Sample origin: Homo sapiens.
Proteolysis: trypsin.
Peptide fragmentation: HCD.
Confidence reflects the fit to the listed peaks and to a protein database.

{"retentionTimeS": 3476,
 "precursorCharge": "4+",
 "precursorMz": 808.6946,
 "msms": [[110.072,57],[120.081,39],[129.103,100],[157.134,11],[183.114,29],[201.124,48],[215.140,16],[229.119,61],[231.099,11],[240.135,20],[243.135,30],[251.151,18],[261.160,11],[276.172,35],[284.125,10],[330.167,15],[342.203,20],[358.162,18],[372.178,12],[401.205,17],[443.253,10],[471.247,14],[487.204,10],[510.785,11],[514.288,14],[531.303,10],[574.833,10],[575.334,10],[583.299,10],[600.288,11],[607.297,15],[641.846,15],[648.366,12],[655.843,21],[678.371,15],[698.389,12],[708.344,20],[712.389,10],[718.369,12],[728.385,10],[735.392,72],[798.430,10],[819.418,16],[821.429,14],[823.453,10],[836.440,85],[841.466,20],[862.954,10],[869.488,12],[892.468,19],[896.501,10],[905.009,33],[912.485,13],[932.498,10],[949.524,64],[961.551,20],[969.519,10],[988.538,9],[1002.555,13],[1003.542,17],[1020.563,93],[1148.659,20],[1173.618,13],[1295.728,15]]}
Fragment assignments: 261.160 is y2 | 531.303 is y4 | 678.371 is y5 | 735.392 is y6 | 836.440 is y7 | 949.524 is y8 | 1020.563 is y9 | 510.785 is y9^2 | 1148.659 is y10 | 574.833 is y10^2 | 1295.728 is y11 | 648.366 is y11^2 | 869.488 is y15^2 | 905.009 is y16^2 | 961.551 is y17^2 | 229.119 is b2 | 342.203 is b3 | 471.247 is b4 | 600.288 is b5 | 728.385 is b6 | 841.466 is b7 | 988.538 is b8 | 1173.618 is b10 | 655.843 is b11^2 | 712.389 is b12^2 | 798.430 is b14^2 | 862.954 is b15^2 | 912.485 is b16^2 | 129.103 is y1-H2O | 718.369 is y6-NH3 | 819.418 is y7-NH3 | 932.498 is y8-NH3 | 1002.555 is y9-H2O | 1003.542 is y9-NH3 | 896.501 is y16-NH3^2 | 823.453 is b7-H2O | 201.124 is a2 | 443.253 is a4 | 215.140 is internal LT | 231.099 is internal TE | 243.135 is internal LE | 251.151 is internal HL | 276.172 is internal FK | 330.167 is internal TEV | 358.162 is internal DLE | 372.178 is internal LEE | 401.205 is internal ATEV | 487.204 is internal DLEE | 110.072 is imm H | 120.081 is imm F | 575.334 is y10^2 M+1
Sequence: LDLEEKLFGQHLATEVIFKALTGFRNNK
Match confidence: very strong
Cleavages seen: 23 of 27
Source protein: Torsin-1B (TOR1B, O14657)
Protein positions: 70-97
Taxon: Homo sapiens
Observed mass: 3230.749 Da